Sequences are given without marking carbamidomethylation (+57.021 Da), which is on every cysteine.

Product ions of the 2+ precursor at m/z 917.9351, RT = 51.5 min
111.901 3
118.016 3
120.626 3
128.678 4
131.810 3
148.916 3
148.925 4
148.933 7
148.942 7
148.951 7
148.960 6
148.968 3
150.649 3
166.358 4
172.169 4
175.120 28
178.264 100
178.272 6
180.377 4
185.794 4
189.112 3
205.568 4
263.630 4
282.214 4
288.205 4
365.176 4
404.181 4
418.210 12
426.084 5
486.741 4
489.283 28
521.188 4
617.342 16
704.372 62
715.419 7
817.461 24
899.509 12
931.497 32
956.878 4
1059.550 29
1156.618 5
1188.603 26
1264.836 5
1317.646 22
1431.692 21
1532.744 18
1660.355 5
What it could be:
1) SSQTNEEQNLSQSNIR, near certain
Formula: C71H119N25O32; Precursor error: +5.6 ppm; Intensity explained: 55%; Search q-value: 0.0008; From protein: Probable succinoglycan biosynthesis transport protein (RHE_CH00229, Q2KDN3); Location: 458-473; Species: Rhizobium etli; Residues the ladder does not order: S1-Q3, S13-N14
Labelled peaks:
175.120 y1
288.205 y2
489.283 y4
617.342 y5
704.372 y6
817.461 y7
931.497 y8
1059.550 y9
1188.603 y10
1317.646 y11
1431.692 y12
1532.744 y13
404.181 b4

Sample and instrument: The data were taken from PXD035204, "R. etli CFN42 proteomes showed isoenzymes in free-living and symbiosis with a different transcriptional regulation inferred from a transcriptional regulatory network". The sample material stems from Rhizobium etli CFN 42. Experimental condition: strain: CFN42; material: bacteroids from root nodules; setting: symbiosis with Phaseolus vulgaris; time: 18 days post-inoculation. Proteolysis: trypsin. Instrument: LTQ (fragmentation by HCD).